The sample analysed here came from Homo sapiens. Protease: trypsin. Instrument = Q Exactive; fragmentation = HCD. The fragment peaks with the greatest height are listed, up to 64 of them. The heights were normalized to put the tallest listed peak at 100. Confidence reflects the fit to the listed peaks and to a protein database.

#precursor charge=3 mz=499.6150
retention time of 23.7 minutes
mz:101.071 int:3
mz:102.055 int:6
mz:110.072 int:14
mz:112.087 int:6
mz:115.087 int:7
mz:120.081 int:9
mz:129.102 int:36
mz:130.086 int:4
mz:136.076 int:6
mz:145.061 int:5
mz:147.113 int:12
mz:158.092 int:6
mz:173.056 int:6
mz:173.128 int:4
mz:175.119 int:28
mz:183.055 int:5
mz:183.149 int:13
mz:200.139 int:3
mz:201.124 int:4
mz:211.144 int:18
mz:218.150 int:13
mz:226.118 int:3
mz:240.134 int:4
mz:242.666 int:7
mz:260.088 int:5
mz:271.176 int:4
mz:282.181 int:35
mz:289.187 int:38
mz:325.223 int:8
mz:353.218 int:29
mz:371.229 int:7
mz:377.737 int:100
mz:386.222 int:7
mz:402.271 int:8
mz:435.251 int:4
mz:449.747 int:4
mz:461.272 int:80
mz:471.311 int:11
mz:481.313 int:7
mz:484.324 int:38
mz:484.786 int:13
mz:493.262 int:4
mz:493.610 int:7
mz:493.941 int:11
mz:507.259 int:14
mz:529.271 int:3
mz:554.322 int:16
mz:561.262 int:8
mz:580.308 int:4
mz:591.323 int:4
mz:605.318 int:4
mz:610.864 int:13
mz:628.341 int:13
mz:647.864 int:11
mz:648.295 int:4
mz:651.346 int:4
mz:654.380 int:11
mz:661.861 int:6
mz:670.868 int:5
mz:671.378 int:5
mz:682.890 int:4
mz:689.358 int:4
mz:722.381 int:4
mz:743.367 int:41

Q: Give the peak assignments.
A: 175.119: y1, 484.324: y4, 242.666: y4^2, 377.737: y7^2, 435.251: y8^2, 484.786: y9^2, 461.272: y13^3, 173.056: b2, 260.088: b3, 529.271: b5, 628.341: b6, 743.367: b7, 507.259: b10^2, 605.318: b12^2, 661.861: b13^2, 158.092: y1-17, 271.176: y2-17, 554.322: y10-17^2, 610.864: y11-17^2, 654.380: y12-17^2, 682.890: y13-17^2, 145.061: a2, 493.610: p-18^3, 493.941: p-17^3, 173.128: internal SL-28, 201.124: internal SL, 112.087: Imm-R-17

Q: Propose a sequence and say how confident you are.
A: DGSLRVN(+0.98)GGRPVLR
Estimated probability: 99%